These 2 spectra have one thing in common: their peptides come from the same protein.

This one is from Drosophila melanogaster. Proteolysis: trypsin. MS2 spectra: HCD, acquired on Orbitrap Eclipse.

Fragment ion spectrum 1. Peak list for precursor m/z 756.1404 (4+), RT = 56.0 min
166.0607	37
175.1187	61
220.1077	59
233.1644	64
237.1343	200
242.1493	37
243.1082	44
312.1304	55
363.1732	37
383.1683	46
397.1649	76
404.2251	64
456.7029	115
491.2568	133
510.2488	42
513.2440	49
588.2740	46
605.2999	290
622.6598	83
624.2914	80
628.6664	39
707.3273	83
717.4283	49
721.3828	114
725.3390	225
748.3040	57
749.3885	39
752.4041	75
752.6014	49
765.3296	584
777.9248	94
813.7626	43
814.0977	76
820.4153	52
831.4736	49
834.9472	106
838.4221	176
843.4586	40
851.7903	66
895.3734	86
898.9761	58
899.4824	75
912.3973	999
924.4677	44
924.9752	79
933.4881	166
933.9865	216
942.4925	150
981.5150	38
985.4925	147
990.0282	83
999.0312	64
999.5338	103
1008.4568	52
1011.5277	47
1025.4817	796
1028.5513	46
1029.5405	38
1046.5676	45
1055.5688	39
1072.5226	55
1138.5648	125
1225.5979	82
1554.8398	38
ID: VHC(cam)LNTLFSKLQINQSIIFC(cam)NSTQR (secure)
Peaks accounted for:
y1	175.1187
y3	404.2251
y4	491.2568
y5	605.2999
y6	765.3296
y6(2+)	383.1683
y7	912.3973
y7(2+)	456.7029
y8	1025.4817
y8(2+)	513.2440
y9	1138.5648
y10	1225.5979
b2	237.1343
b3	397.1649
b4	510.2488
b5	624.2914
b6	725.3390
b6(2+)	363.1732
b7	838.4221
b8	985.4925
b9	1072.5226
b12(2+)	721.3828
b13	1554.8398
b13(2+)	777.9248
b14(2+)	834.9472
b15(2+)	898.9761
b16(2+)	942.4925
b16(3+)	628.6664
b17(2+)	999.0312
b18(2+)	1055.5688
y5-NH3	588.2740
y6-NH3	748.3040
y7-NH3	895.3734
y8-NH3	1008.4568
b6-H2O	707.3273
b7-H2O	820.4153
b16-H2O(2+)	933.4881
b16-NH3(2+)	933.9865
b17-H2O(2+)	990.0282
b18-H2O(2+)	1046.5676
internal LQ	242.1493
internal NQ	243.1082
b15(2+) 13C	899.4824
b17(2+) 13C	999.5338

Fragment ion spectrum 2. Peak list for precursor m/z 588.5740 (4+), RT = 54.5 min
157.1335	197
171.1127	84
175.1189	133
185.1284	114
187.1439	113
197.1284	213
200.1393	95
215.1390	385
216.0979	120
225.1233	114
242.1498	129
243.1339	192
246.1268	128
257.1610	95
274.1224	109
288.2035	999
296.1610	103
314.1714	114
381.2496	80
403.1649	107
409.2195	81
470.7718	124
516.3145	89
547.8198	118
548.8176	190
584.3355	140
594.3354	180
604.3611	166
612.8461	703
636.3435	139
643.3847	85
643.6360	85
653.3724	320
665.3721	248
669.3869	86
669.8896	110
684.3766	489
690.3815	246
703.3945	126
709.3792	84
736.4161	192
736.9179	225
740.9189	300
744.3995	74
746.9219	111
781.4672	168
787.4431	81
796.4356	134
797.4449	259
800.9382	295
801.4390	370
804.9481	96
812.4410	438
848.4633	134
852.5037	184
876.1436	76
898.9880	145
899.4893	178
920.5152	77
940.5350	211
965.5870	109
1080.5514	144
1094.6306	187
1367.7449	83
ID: ELALQTSQIC(cam)IELAKHLDIR (secure)
Peaks accounted for:
y1	175.1189
y2	288.2035
y4	516.3145
y5	653.3724
y6	781.4672
y7	852.5037
y8	965.5870
y9	1094.6306
y9(2+)	547.8198
y10(2+)	604.3611
y11	1367.7449
y11(2+)	684.3766
y12(2+)	740.9189
y13(2+)	804.9481
y14(2+)	848.4633
y15(2+)	898.9880
b2	243.1339
b3	314.1714
y5-NH3	636.3435
y13-NH3(2+)	796.4356
b2-H2O	225.1233
b3-H2O	296.1610
a2	215.1390
internal LA-CO	157.1335
internal LA	185.1284
internal AK	200.1393
internal SQ	216.0979
internal LQ	242.1498
internal IC(cam)-CO	246.1268
internal IC(cam)	274.1224
internal C(cam)IE	403.1649
y15(2+) 13C	899.4893

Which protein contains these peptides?
ATP-dependent RNA helicase me31b (me31B, P23128).

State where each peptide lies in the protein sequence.
ELALQTSQICIELAKHLDIR (137-156), VHCLNTLFSKLQINQSIIFCNSTQR (283-307).

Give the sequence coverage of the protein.
Of 459 residues, they cover 45 (10%).